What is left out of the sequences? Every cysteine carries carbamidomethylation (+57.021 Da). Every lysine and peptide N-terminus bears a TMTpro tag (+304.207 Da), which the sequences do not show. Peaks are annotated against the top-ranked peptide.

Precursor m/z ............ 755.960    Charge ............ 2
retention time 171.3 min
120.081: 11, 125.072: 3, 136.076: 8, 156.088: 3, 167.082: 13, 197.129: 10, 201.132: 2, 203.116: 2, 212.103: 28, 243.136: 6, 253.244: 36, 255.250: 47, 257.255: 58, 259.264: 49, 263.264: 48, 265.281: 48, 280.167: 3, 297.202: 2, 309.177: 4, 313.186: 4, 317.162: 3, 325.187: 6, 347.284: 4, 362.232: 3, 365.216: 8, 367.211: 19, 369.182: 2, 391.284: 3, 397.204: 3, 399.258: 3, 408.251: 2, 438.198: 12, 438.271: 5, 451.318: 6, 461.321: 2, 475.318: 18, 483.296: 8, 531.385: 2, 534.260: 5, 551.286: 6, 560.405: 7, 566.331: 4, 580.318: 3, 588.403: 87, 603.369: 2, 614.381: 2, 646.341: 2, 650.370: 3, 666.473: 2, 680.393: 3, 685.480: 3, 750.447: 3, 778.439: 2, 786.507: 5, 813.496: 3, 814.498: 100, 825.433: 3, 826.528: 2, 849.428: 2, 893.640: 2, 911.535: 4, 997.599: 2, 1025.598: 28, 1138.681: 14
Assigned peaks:
362.232  b1
475.318  b2
588.403  b3
814.498  b5
911.535  b6
1025.598  b7
1138.681  b8
243.136  y2-NH3
680.393  y6-NH3
560.405  a3
786.507  a5
997.599  a7
325.187  int. PNI
438.198  int. PEPN
438.271  int. PNIL
566.331  int. PNILQ
Proposed sequence: GLLPEPNILQL
ID confidence: 95%
PTMs: only the fixed ones; Formula: C64[13C]7H120N14[15N]2O19; Explained intensity: 38%; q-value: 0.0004; Observed mass: 1509.905 Da; Termini: one end was not made by the enzyme; Residues the ladder does not order: P4-E5, L9-L11

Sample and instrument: The sample originates from Cricetulus griseus. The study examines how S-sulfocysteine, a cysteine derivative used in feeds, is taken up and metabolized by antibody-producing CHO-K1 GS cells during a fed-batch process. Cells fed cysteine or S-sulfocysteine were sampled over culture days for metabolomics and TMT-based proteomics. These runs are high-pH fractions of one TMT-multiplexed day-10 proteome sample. Recorded for this sample: run type: fraction series; strain: CHO-K1 GS; material: cells; extract: tryptic peptides, high pH reversed-phase fraction; fraction: fraction 3. The peptides result from digestion with trypsin. The mass spectrometer used for acquisition was timsTOF Pro.